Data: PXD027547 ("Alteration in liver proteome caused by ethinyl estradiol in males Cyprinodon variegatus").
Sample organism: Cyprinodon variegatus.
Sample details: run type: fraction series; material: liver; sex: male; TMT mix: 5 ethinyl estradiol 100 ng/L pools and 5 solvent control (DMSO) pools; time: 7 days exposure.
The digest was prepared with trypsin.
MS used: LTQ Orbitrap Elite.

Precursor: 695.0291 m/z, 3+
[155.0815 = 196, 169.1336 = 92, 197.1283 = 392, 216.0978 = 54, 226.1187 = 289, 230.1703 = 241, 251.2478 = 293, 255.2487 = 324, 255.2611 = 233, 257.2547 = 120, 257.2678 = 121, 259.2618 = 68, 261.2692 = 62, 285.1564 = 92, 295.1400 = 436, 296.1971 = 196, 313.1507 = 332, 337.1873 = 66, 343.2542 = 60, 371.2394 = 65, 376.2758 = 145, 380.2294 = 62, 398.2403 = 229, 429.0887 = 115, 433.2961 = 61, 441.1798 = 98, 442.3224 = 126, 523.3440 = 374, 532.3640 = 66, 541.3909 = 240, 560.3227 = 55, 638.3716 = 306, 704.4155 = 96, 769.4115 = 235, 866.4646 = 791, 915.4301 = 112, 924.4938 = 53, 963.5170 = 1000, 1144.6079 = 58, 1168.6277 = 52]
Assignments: 230.1703 -> whole tag, 541.3909 -> b(3), 442.3224 -> b(2), 915.4301 -> y(8), 371.2394 -> y(3), 343.2542 -> b(1)
Rank 1: (tmt)-LVVPTDQDAPC(cam)TADVPR
Confidence in the match: good, 90%
Mods: a TMT 6/10/11-plex tag on the N-terminus and carbamidomethylation on C11
Chemical formula: C86[13C]4H148N23[15N]O30S
Monoisotopic mass: 2082.0618 Da
Matched intensity: 11%
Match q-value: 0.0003
Neutral mass: 2082.065 Da
Residues the ladder does not order: P4-A9, P10-D14, V15-R17